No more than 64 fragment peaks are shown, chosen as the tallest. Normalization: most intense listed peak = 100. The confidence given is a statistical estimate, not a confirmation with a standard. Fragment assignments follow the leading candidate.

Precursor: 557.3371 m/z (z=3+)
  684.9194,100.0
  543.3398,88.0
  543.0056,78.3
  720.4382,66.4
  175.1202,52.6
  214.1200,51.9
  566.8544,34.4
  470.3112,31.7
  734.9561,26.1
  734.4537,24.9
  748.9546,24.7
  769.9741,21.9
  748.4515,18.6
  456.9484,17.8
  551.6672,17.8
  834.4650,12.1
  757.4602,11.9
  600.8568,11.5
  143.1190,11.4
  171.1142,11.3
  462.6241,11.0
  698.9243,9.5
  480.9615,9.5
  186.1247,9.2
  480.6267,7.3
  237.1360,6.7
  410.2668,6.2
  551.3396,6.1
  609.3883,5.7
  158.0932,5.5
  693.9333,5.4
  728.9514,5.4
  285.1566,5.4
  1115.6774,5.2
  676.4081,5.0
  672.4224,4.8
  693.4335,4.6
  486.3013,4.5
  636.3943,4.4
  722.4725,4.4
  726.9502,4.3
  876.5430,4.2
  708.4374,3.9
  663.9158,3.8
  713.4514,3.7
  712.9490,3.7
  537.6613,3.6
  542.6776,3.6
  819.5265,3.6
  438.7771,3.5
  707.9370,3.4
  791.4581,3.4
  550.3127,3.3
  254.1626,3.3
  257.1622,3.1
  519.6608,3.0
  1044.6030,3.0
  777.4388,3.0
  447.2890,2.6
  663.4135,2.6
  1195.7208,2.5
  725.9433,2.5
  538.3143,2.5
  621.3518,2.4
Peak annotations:
| m/z | ion |
|---|---|
| 143.1190 | int. VA-CO |
| 158.0932 | y1-NH3 |
| 171.1142 | int. VA |
| 175.1202 | y1 |
| 186.1247 | a2 |
| 214.1200 | b2 |
| 254.1626 | int. PR |
| 257.1622 | a3 |
| 285.1566 | b3 |
| 410.2668 | y7-NH3²⁺ |
| 438.7771 | y8-NH3²⁺ |
| 447.2890 | y8²⁺ |
| 462.6241 | y13³⁺ |
| 470.3112 | y4 |
| 486.3013 | y14³⁺ |
| 538.3143 | b5 |
| 550.3127 | int. PRPAAG |
| 551.3396 | p-H2O³⁺ |
| 551.6672 | p-NH3³⁺ |
| 566.8544 | y11²⁺ |
| 600.8568 | b12²⁺ |
| 609.3883 | y5-NH3 |
| 636.3943 | y12-NH3²⁺ |
| 684.9194 | y13-NH3²⁺ |
| 693.4335 | y13²⁺ |
| 693.9333 | y13²⁺ isotope |
| 720.4382 | y14-NH3²⁺ |
| 722.4725 | y6-NH3 |
| 728.9514 | y14²⁺ |
| 748.4515 | b15²⁺ |
| 748.9546 | b15²⁺ isotope |
| 769.9741 | y15-NH3²⁺ |
| 777.4388 | b8 |
| 819.5265 | y7-NH3 |
| 834.4650 | b9 |
| 876.5430 | y8-NH3 |
| 1044.6030 | b11 |
| 1115.6774 | y11-NH3 |
Proposed peptide: (+43.01)-AVAPRPAAGPLRPVVR
Confidence in the match: more likely than not

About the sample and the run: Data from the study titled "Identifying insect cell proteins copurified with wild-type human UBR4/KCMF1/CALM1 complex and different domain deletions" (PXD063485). Taxon: Trichoplusia ni. The protease used was trypsin. Fragmentation by HCD; spectra measured on Orbitrap Exploris 480.